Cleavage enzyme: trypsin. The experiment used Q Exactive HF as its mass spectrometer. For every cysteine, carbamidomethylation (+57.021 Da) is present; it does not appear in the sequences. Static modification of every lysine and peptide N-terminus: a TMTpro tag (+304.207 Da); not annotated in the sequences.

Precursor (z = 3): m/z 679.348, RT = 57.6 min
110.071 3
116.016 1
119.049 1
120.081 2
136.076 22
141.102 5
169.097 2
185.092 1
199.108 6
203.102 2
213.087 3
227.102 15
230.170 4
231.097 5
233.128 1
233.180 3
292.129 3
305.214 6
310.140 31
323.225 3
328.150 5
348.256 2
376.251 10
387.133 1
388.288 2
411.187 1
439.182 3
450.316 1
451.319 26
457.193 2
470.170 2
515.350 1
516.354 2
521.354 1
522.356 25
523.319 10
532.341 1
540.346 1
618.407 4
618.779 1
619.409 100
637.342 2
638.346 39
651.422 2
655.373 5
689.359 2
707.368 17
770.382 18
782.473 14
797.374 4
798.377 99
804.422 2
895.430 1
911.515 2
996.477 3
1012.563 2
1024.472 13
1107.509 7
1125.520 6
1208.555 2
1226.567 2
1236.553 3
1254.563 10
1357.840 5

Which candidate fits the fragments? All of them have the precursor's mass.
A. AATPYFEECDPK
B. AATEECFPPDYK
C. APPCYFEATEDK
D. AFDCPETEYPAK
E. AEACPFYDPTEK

D, namely AFDCPETEYPAK.

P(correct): 99%
Labelled peaks: 120.08 imm. F, 136.08 imm. Y, 141.10 internal-PA-CO, 169.10 internal-PA, 199.11 internal-PE-CO, 203.10 internal-ET-CO, 213.09 internal-ET-H2O, 227.10 internal-PE, 231.10 internal-ET, 305.21 tag ion, 310.14 internal-PET-H2O, 328.15 internal-PET, 348.26 a1, 376.25 b1, 387.13 internal-CPE, 451.32 y1, 457.19 internal-PETE, 522.36 y2, 523.32 b2, 619.41 y3, 638.35 b3, 770.38 a4, 782.47 y4, 798.38 b4, 895.43 b5, 911.52 y5, 996.48 a6, 1012.56 y6, 1024.47 b6, 1107.51 b7-H2O, 1125.52 b7, 1226.57 a8, 1236.55 b8-H2O, 1254.56 b8